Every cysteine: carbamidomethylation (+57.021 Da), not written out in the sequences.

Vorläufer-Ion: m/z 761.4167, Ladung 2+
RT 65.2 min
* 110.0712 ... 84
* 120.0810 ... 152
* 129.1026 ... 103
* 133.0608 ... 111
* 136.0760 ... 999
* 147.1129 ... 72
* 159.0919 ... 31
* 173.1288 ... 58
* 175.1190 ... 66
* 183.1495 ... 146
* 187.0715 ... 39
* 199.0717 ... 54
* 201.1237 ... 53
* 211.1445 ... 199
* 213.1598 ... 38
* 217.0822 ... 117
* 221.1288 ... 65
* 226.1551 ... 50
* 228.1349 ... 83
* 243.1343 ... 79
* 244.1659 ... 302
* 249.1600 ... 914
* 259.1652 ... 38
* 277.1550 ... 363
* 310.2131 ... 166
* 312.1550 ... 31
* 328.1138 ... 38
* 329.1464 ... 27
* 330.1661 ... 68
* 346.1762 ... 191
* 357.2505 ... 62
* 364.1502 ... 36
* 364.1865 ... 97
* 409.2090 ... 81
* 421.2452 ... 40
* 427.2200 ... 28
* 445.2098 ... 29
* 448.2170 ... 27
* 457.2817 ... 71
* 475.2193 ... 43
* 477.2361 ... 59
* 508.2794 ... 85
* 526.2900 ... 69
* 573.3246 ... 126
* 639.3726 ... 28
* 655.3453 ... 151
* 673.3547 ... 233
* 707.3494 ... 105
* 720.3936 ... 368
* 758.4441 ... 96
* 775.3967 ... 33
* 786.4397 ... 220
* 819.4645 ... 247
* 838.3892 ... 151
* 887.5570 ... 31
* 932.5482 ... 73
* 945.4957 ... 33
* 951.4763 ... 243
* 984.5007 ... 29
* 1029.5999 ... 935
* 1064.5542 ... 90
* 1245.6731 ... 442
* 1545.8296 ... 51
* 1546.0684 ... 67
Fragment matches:
  147.1129 y1 +K
  244.1659 y2 +P
  357.2505 y3 +L
  573.3246 y5 +SE
  720.3936 y6 +F
  819.4645 y7 +V
  932.5482 y8 +L
  1029.5999 y9 +P
  1245.6731 y11 +SE
  277.1550 b2 +YL
  364.1865 b3 +S
  129.1026 y1-H2O
  226.1551 y2-H2O
  346.1762 b3-H2O
  475.2193 b4-H2O
  249.1600 a2
  173.1288 int LS-CO
  183.1495 int PL-CO
  199.0717 int SE-H2O
  201.1237 int LS
  211.1445 int PL
  213.1598 int LV
  217.0822 int SE
  243.1343 int EL
  310.2131 int PLV
  312.1550 int LSE-H2O
  330.1661 int LSE
  364.1502 int FSE
  427.2200 int LSEP
  457.2817 int PLVF
  477.2361 int FSEL
  673.3547 int PLVFSE
  120.0810 Imm-F
  136.0760 Imm-Y
Top candidate: YLSEPLVFSELPK
How sure: near certain
Formula: C73H112N14O21
Calculated monoisotopic mass: 1520.8126 Da
Precursor mass error: +4.1 ppm
Explained intensity: 76%
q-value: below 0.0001
Source protein: Lipoprotein (TPHV1_20011, A0A0B7GS89)
Measured neutral mass: 1520.819 Da

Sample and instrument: The sample: organism: Treponema phagedenis; material: cell pellet. The proteins had been digested by trypsin. Recorded on Q Exactive.